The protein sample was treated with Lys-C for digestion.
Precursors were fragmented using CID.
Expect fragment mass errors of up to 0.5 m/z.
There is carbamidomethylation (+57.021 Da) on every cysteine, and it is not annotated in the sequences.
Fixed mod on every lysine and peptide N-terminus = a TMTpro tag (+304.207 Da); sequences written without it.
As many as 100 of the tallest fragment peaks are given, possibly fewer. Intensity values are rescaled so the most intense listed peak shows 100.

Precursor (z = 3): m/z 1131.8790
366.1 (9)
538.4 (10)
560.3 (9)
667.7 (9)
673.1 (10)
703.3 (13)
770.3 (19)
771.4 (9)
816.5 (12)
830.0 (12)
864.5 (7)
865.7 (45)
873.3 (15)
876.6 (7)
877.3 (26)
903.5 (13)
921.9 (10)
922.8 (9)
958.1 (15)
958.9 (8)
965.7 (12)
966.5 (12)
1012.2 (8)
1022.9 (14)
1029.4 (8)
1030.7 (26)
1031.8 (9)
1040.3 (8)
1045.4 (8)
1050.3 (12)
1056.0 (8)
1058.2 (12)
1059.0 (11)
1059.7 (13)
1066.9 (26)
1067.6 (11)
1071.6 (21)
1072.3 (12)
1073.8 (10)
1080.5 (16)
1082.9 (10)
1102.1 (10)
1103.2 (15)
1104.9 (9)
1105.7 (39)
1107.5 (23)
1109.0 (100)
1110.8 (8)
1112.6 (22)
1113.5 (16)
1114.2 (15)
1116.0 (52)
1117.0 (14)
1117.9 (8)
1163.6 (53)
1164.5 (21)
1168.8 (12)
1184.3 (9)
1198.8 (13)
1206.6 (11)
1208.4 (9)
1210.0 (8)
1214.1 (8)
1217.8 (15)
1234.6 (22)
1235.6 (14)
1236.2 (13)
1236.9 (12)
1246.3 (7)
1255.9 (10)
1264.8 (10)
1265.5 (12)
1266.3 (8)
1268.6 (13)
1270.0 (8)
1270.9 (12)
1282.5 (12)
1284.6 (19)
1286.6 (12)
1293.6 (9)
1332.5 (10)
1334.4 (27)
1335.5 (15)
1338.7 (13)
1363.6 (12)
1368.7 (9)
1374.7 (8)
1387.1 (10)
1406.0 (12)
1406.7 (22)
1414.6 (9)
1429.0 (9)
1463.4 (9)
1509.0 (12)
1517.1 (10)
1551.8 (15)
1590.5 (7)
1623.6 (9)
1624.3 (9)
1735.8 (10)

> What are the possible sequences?
* WS[Phospho]PEHNAQPQVALSTEAPSNPDDSK	secure

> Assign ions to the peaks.
538.4 -> y2, 560.3 -> b2-H3PO4, 667.7 -> b9-H3PO4++ or b8++, 816.5 -> b12-H3PO4++, 830.0 -> b11++, 865.7 -> b12++ or y5, 873.3 -> b13-H3PO4++, 921.9 -> b13++, 965.7 -> b14++, 1030.7 -> y17++, 1080.5 -> b16++, 1116.0 -> b17++, 1163.6 -> y8, 1206.6 -> b7, 1208.4 -> b19++, 1234.6 -> y9, 1235.6 -> y9 isotope, 1255.9 -> y21++, 1334.4 -> b8, 1335.5 -> b8 isotope, 1363.6 -> y10, 1368.7 -> y23++, 1414.6 -> b9-NH3, 1429.0 -> b23++, 1551.8 -> y12, 1735.8 -> y14

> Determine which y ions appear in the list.
y2, y8, y9, y10, y12, y14, y17, y21 and y23.

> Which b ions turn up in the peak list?
b7, b8, b11, b13, b14, b16, b17, b19 and b23.

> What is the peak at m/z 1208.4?
It is b19++ at m/z 1208.4: the first 19 residues (WSPEHNAQPQVALSTEAPS), charge 2+.